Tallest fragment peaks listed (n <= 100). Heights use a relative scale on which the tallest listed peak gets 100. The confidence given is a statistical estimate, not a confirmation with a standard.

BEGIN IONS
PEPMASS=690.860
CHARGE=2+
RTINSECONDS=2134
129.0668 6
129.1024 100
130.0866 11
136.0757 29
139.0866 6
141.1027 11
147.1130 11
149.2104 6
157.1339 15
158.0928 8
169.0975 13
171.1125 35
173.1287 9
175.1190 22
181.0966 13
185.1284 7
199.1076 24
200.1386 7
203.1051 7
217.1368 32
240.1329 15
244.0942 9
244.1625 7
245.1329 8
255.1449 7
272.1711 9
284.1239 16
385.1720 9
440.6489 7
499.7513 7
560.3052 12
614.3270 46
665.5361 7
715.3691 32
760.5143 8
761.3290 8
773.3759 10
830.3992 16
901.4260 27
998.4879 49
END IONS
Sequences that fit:
- ALPTPADTPSGTPR (0.99)
Molecular formula: C59H97N17O21
Calculated monoisotopic mass: 1379.7045 Da
Observed mass: 1379.705 Da
Peak labels: 157.1339 [a2]; 158.0928 [y1-NH3]; 175.1190 [y1]; 185.1284 [b2]; 255.1449 [y2-NH3]; 272.1711 [y2]; 284.1239 [int. PAD]; 385.1720 [int. TPAD]; 499.7513 [y10++]; 614.3270 [y6]; 715.3691 [y7]; 830.3992 [y8]; 998.4879 [y10]

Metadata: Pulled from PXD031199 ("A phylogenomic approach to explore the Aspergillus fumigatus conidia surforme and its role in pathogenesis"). Experimental condition: material: conidial surface peptides (trypsin shaving); medium: potato dextrose agar. Proteolysis was carried out with trypsin. The peptides were measured on Q Exactive HF.